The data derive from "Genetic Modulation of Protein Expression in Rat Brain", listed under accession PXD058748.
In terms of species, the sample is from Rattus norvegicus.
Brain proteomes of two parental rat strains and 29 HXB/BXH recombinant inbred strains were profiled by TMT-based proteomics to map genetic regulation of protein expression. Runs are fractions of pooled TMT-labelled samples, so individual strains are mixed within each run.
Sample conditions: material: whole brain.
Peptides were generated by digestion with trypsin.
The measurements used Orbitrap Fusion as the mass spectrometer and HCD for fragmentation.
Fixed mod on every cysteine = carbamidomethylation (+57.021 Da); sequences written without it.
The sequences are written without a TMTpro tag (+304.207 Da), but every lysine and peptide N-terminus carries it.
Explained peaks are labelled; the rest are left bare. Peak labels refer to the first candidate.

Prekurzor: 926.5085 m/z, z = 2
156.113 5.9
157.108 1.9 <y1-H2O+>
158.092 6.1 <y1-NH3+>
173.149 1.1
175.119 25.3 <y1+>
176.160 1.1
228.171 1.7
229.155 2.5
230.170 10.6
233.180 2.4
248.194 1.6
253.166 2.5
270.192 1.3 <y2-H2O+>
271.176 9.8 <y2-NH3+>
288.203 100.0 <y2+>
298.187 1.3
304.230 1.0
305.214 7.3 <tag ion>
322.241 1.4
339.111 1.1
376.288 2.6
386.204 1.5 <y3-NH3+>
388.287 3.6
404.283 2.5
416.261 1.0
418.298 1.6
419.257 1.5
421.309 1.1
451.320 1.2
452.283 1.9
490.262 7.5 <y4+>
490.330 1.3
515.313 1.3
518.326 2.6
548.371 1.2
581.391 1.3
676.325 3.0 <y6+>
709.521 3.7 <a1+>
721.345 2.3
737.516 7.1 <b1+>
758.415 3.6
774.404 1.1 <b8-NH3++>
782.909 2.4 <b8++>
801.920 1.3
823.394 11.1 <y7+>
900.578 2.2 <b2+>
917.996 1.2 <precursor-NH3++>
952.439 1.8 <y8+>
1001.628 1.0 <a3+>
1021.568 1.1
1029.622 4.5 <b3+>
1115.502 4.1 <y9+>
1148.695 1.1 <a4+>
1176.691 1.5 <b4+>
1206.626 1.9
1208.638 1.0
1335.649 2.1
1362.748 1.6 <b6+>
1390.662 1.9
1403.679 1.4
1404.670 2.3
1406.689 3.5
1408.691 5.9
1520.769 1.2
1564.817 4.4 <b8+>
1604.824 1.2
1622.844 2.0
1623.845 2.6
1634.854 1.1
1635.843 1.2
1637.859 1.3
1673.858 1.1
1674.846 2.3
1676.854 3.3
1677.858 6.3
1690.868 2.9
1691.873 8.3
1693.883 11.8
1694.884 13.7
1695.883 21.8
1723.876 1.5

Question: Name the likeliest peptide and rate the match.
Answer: KYEFGESDLR (0.99)

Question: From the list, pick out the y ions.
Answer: y1, y2, y4, y6, y7, y8 and y9.

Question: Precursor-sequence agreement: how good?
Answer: We calculate m/z 926.5085, so the error is 0.0 ppm.